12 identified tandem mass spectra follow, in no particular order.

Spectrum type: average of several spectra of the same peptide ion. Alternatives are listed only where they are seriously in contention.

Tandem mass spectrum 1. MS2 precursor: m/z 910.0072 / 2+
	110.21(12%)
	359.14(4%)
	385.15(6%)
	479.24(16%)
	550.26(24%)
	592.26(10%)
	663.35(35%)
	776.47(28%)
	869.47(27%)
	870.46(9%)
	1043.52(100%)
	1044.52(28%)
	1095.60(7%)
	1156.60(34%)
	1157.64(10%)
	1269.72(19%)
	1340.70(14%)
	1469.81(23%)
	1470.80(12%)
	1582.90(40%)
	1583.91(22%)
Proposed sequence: HVIEALLPLLQASSDGR
How sure: 90%
Calculated monoisotopic mass: 1817.9999 Da; Residues the ladder does not order: H1-V2, P8-Q11, A12-R17
Peak assignments:
y10	1043.52
y15	1582.90
b6	663.35
y11	1156.60
b7	776.47
y10 isotope	1044.52
b5	550.26
y14	1469.81
y15 isotope	1583.91
y12	1269.72
b4	479.24
y13	1340.70
y14 isotope	1470.80
y11 isotope	1157.64
y6	592.26

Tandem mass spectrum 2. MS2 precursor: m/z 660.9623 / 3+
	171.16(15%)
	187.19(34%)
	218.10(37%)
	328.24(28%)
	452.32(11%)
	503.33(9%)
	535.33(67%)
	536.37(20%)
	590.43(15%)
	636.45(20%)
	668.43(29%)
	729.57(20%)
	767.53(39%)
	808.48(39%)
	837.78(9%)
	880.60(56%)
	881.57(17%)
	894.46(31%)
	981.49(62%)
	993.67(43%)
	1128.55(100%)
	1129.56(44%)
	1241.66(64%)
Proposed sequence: GC[Carbamidomethyl]AVNTHLFSMIDNMDR
How sure: 90%
Calculated monoisotopic mass: 1979.8652 Da; Residues the ladder does not order: G1-C2, A3-H7, M11-D13, N14-R17
Peak assignments:
y9	1128.55
y4	535.33
y10	1241.66
y8	981.49
y9 isotope	1129.56
b2	218.10
y7	894.46
y4 isotope	536.37

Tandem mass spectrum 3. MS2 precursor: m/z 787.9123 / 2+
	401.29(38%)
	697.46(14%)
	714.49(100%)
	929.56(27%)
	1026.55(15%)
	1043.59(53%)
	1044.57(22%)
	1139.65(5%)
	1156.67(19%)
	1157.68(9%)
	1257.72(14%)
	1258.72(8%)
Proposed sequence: GFLTINSQPAVNGEK
How sure: 90%
Calculated monoisotopic mass: 1573.8100 Da; Residues the ladder does not order: G1-L3, S7-Q8, P9-K15
Peak assignments:
y7	714.49
y10	1043.59
b4-H2O	401.29
y9	929.56
y10 isotope	1044.57
y11	1156.67
y10-NH3	1026.55
y12	1257.72
y7-NH3	697.46
y11 isotope	1157.68
y12 isotope	1258.72
y11-NH3	1139.65

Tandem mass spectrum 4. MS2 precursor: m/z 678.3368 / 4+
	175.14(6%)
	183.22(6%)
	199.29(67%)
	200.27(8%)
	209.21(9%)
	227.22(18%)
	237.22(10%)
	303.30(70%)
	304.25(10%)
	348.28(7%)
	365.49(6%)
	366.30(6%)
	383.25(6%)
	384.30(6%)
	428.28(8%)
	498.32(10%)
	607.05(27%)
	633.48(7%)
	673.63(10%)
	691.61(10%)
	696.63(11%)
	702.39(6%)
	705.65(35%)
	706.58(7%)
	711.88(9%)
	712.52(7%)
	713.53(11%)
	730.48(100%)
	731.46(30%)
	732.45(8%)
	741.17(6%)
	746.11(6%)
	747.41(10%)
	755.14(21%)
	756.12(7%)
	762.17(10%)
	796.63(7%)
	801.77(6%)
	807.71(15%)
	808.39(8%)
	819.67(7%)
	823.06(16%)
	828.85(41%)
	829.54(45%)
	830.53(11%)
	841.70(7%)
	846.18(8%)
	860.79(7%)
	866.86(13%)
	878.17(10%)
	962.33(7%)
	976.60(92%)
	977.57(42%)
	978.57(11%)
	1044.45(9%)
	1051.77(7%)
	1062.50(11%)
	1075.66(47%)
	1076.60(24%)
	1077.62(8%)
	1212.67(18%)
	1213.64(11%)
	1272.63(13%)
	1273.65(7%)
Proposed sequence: ILSGTHDGM[Oxidation]TTGTPIHVFVPNTDQR
How sure: 99%
Calculated monoisotopic mass: 2709.3181 Da; Residues the ladder does not order: S3-T5, D7-T10, T11-T13, P14-I15, N21-D23
Peak assignments:
y6	730.48
y8	976.60
y2	303.30
a2	199.29
y9	1075.66
y7	829.54
y8 isotope	977.57
y23+++	828.85
y6 isotope	731.46
y10++	607.05
y9 isotope	1076.60
y10	1212.67
b2	227.22
y24+++	866.86
y7 isotope	830.53
y10 isotope	1213.64
y20+++	747.41
y12++	711.88
b2-H2O	209.21
b24+++	846.18
y15++	841.70
y19++	1051.77
y5	633.48
y1	175.14

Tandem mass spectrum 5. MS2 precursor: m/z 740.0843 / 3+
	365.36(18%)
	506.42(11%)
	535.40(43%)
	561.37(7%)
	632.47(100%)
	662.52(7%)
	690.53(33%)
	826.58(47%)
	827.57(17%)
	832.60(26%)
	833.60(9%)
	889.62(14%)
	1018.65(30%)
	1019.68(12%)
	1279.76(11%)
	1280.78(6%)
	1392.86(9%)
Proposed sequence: HLIAAALAAGEFNLPPPPPPPK
How sure: 90%
Calculated monoisotopic mass: 2217.2310 Da; Residues the ladder does not order: H1-A5, A6-L7, F12-N13, P18-K22
Peak assignments:
y6	632.47
y8	826.58
y5	535.40
b7	690.53
b11	1018.65
b9	832.60
y7++	365.36
y8 isotope	827.57
b10	889.62
b11 isotope	1019.68
b13	1279.76
b5	506.42
b14	1392.86
b9 isotope	833.60
a7	662.52
b13 isotope	1280.78

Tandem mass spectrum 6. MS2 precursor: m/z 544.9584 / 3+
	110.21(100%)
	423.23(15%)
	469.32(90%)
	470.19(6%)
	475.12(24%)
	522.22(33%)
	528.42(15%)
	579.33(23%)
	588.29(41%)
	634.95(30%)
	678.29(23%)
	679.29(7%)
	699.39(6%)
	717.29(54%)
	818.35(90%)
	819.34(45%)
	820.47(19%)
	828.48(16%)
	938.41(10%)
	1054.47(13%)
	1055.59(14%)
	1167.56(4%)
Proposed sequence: GVHATLVHTELYHR
How sure: 99%
Calculated monoisotopic mass: 1631.8532 Da; Residues the ladder does not order: G1-A4, Y12-R14
Peak assignments:
imm. H	110.21
y6	818.35
y7-H2O++	469.32
y5	717.29
y6 isotope	819.34
y4	588.29
y10++	634.95
y3	475.12
b7	678.29
b6	579.33
y8	1054.47
y7-NH3	938.41
b7 isotope	679.29
y5-H2O	699.39
y9	1167.56

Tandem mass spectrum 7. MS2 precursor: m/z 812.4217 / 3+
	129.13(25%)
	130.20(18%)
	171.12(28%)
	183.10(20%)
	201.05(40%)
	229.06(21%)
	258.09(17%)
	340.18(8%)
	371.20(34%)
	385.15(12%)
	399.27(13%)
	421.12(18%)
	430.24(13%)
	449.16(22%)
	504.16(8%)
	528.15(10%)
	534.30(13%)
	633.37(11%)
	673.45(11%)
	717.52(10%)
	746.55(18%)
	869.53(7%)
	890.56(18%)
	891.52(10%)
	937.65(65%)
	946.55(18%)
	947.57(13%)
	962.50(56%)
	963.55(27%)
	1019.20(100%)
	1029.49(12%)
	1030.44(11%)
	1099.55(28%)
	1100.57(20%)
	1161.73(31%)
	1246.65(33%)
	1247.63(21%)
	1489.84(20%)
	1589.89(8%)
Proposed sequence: IGDIYDGIVGSVFHYGAFVHLR
How sure: 90%
Calculated monoisotopic mass: 2434.2434 Da; Residues the ladder does not order: D3-I4, D6-V9, G10-S11, Y15-R22
Peak assignments:
y18++	1019.20
y17++	937.65
y8	962.50
a4	371.20
y10	1246.65
y21++	1161.73
b2	171.12
y9	1099.55
y8 isotope	963.55
y10 isotope	1247.63
y9 isotope	1100.57
y13	1489.84
b9	946.55
a3	258.09
b4	399.27
a5	534.30
b9 isotope	947.57
y11++	673.45

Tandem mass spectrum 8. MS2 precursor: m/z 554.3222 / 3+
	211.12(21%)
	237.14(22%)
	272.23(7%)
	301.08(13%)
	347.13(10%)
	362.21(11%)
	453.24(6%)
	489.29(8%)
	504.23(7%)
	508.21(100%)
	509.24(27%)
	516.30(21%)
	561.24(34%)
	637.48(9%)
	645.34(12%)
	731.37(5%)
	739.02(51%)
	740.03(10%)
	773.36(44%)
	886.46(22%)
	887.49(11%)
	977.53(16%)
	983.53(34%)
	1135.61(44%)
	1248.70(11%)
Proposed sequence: LADLLASDILKPYTK
How sure: 90%
Calculated monoisotopic mass: 1659.9447 Da; Residues the ladder does not order: L1-A2, D3-L4, A6-S7, D8-K11, P12-K15
Peak assignments:
y4	508.21
y13++	739.02
y10	1135.61
y4 isotope	509.24
y8	977.53
y11	1248.70
y8++	489.29
b10-H2O++	504.23
a3	272.23
y6-H2O	731.37

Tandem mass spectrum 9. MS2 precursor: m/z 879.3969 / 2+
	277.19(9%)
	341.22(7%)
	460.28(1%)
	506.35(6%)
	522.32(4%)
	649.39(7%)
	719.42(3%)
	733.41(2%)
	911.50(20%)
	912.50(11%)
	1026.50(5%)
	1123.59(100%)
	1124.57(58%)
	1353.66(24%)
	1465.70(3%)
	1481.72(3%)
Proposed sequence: IYQTEPDVYEDTER
How sure: 99%
Calculated monoisotopic mass: 1756.7792 Da; Residues the ladder does not order: I1-Y2, Q3-T4, V8-Y9, E10-R14
Peak assignments:
y9	1123.59
y9 isotope	1124.57
y11 or b11	1353.66
y7	911.50
y7 isotope	912.50
b2	277.19
y5	649.39
b4	506.35
y8	1026.50
y12	1481.72

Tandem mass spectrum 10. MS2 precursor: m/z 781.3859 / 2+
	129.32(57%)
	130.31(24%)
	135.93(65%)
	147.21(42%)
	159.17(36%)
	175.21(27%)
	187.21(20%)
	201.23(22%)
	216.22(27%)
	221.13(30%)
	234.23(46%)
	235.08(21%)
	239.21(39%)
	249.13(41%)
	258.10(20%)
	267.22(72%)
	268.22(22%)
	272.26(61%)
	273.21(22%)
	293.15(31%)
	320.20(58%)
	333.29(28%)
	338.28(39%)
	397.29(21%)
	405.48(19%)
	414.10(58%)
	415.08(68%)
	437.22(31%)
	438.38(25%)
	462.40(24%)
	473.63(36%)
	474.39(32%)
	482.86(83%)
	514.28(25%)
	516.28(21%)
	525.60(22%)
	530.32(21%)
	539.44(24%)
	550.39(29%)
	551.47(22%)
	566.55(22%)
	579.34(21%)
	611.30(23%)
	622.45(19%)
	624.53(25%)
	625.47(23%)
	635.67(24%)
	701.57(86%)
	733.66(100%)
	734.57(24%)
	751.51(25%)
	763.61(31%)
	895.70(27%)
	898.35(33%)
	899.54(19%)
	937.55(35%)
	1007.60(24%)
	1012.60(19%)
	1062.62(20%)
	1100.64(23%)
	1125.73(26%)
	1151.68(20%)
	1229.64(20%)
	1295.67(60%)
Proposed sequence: HEAVLNSWYEVSK
How sure: 99%
Calculated monoisotopic mass: 1560.7573 Da; Residues the ladder does not order: H1-E2
Peak assignments:
b2	267.22
y11	1295.67
b3-H2O	320.20
y2	234.23
y1	147.21
b2-H2O	249.13
a2	239.21
b3	338.28
imm. W	159.17
b8	937.55
y7	898.35
b4	437.22
b5	550.39
y3	333.29
y2-H2O	216.22
y9	1125.73
b7	751.51
y4	462.40
b9	1100.64
y6-H2O++	397.29
b10	1229.64
y7 isotope	899.54
y8	1012.60

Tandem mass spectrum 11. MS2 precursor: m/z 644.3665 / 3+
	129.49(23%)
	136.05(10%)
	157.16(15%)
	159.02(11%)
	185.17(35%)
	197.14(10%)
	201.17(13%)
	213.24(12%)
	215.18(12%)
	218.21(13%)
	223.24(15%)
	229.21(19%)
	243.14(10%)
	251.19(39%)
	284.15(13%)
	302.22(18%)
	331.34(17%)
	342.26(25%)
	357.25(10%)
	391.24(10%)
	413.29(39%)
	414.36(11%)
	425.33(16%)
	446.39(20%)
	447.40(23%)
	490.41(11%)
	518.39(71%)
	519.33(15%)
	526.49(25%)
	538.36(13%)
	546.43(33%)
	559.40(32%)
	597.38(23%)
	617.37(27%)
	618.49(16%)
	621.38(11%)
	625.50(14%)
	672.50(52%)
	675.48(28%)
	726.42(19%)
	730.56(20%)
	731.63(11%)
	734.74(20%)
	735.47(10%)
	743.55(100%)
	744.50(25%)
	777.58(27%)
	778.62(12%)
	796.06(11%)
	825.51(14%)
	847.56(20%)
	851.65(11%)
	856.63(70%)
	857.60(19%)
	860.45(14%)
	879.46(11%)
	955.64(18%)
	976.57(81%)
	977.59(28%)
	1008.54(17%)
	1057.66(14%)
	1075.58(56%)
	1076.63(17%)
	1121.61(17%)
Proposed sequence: HLPVVEN[Deamidated]GEVIAILDIAK
How sure: 99%
Calculated monoisotopic mass: 1930.0775 Da; Residues the ladder does not order: H1-L2, P3-V4, N7-G8, A17-K18
Peak assignments:
y7	743.55
b9	976.57
a5	518.39
y8	856.63
b10	1075.58
y6	672.50
b2	251.19
b5	546.43
y5	559.40
b6	675.48
b9 isotope	977.59
y7 isotope	744.50
b4	447.40
b8	847.56
y4	446.39
y9	955.64
b10 isotope	1076.63
y3	331.34
a2	223.24
b10-H2O	1057.66
y2-NH3	201.17
b10++	538.36
y2	218.21
b12-H2O++	621.38

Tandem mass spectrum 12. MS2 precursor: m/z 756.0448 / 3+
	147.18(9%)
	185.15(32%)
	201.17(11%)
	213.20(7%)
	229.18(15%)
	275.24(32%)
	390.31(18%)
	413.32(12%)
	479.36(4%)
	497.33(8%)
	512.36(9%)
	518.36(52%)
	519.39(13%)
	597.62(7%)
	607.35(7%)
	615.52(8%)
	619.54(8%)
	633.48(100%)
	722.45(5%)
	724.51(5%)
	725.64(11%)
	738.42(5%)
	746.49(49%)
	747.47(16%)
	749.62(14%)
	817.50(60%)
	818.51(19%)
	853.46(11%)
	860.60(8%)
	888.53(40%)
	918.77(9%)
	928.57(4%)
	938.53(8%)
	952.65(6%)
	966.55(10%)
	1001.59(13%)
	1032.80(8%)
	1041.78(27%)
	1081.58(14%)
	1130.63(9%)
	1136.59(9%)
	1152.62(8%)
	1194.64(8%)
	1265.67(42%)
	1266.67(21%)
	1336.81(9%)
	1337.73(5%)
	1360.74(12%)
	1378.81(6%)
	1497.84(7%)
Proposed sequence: LADLVEQHTEELAALDGADAGK
How sure: 99%
Calculated monoisotopic mass: 2265.1125 Da; Residues the ladder does not order: L1-A2, D3-L4, E6-Q7, T9-E10, L15-D16, G17-A18, A20-G21
Peak assignments:
b11++ or y7	633.48
y9	817.50
y6	518.36
y8	746.49
b11	1265.67
y10	888.53
y3	275.24
b2	185.15
y20++	1041.78
b11 isotope	1266.67
y9 isotope	818.51
y4	390.31
y8 isotope	747.47
y15++	749.62
y11	1001.59
y6 isotope	519.39
y14	1360.74
b4	413.32
b13++	725.64
y1	147.18
b5	512.36
y12	1130.63
b10	1136.59
y15	1497.84
b12	1378.81

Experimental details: This one is from Zea mays. Fragmentation by HCD. Low-resolution MS/MS; allow 0.5 m/z on fragment masses.